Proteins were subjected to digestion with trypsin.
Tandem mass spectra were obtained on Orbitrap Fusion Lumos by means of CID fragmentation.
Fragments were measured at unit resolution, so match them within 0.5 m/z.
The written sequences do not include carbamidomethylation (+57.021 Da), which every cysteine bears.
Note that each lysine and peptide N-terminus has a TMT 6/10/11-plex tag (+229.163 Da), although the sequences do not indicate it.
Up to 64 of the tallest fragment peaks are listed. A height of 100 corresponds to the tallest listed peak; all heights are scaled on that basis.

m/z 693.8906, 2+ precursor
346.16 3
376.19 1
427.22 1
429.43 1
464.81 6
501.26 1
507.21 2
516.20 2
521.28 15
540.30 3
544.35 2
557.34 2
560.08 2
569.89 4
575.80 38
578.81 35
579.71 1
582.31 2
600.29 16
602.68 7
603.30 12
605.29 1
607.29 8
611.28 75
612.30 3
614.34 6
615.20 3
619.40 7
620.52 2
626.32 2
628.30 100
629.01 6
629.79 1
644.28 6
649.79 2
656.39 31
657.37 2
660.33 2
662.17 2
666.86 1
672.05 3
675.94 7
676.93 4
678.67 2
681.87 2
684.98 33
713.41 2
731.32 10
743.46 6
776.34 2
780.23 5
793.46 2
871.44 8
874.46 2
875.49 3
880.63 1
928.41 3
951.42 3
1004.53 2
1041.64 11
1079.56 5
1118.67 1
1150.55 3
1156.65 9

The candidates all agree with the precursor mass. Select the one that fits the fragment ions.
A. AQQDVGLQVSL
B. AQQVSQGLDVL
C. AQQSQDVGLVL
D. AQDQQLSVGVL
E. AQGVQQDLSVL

Best fit: B
Totals of matched b and y ions: 3 for A, 12 for B, 6 for C, 4 for D and 3 for E.

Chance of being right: 0.99
Assigned peaks:
mz,ion
346.16,y3+
540.30,b3-NH3+
628.30,a4+
644.28,y6+
656.39,b4+
657.37,b4+ M+1
684.98,parent-H2O++
713.41,y7-H2O+
731.32,y7+
743.46,b5+
871.44,b6+
928.41,b7+
1041.64,b8+
1156.65,b9+